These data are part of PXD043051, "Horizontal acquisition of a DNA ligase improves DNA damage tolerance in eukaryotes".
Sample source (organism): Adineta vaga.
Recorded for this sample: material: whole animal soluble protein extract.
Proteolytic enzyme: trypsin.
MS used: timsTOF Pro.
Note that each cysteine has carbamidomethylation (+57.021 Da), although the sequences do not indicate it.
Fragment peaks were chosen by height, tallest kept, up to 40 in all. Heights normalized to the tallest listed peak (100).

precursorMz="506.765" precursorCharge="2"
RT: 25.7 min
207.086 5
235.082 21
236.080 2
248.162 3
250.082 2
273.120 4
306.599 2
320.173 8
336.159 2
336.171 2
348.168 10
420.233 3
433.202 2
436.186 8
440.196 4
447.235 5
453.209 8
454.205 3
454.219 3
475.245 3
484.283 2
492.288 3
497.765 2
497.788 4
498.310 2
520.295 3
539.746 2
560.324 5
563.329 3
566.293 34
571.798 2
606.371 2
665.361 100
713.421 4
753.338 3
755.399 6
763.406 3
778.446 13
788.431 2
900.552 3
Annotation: 453.21 = y3 +YDR, 566.29 = y4 +L, 665.36 = y5 +V, 778.45 = y6 +I, 235.08 = b2 +D[Dehydrated]H, 348.17 = b3 +I, 447.24 = b4 +V, 560.32 = b5 +L, 273.12 = y2-NH3, 436.19 = y3-NH3, 207.09 = a2, 320.17 = a3
Proposed peptide: D[Dehydrated]HIVLYDR
Probability: 0.90
Modifications: dehydration on D1
Explained intensity: 74%
Bond coverage: 4 of 7
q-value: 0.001
Measured neutral mass: 1011.515 Da
Stretches of unproven order: D1-H2, Y6-R8